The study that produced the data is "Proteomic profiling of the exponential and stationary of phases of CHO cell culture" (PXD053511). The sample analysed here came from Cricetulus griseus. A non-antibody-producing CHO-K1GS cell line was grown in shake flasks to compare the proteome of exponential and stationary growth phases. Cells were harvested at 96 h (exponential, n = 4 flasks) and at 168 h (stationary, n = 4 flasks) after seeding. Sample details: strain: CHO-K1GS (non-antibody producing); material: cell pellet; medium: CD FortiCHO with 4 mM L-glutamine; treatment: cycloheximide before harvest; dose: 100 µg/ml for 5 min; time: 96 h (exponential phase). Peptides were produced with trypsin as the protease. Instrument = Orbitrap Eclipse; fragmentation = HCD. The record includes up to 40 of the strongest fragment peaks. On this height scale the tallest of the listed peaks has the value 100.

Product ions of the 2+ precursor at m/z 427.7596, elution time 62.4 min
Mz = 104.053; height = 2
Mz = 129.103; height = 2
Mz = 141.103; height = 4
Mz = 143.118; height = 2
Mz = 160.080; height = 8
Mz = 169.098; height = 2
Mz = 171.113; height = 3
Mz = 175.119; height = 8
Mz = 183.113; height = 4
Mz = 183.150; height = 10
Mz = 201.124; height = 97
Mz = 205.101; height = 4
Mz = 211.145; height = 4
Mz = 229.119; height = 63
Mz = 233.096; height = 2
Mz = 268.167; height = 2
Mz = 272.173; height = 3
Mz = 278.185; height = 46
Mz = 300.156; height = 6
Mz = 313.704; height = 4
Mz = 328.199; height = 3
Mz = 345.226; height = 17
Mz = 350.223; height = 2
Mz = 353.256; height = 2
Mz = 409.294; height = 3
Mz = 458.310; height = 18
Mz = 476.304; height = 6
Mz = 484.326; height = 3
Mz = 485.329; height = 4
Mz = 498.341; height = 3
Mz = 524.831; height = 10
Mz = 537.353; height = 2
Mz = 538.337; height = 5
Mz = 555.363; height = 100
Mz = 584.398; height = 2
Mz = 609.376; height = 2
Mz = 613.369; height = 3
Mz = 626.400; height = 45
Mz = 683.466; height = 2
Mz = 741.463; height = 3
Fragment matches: int(AP-CO) (141.103) | int(LG-CO) (143.118) | int(AP) (169.098) | int(LG) (171.113) | y1 (175.119) | int(PL-CO) (183.150) | a2 (201.124) | int(PL) (211.145) | b2 (229.119) | int(PLG) (268.167) | y5 2+ (278.185) | b3 (300.156) | y6 2+ (313.704) | y3-NH3 (328.199) | y3 (345.226) | y4 (458.310) | y5-NH3 (538.337) | y5 (555.363) | y6-NH3 (609.376) | y6 (626.400)
Best match: DLAPLGIR - 0.99
Chemical formula: C38H67N11O11; Monoisotopic mass: 853.5022 Da; Error: +2.9 ppm; Intensity explained: 87%; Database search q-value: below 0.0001; Measured neutral mass: 853.505 Da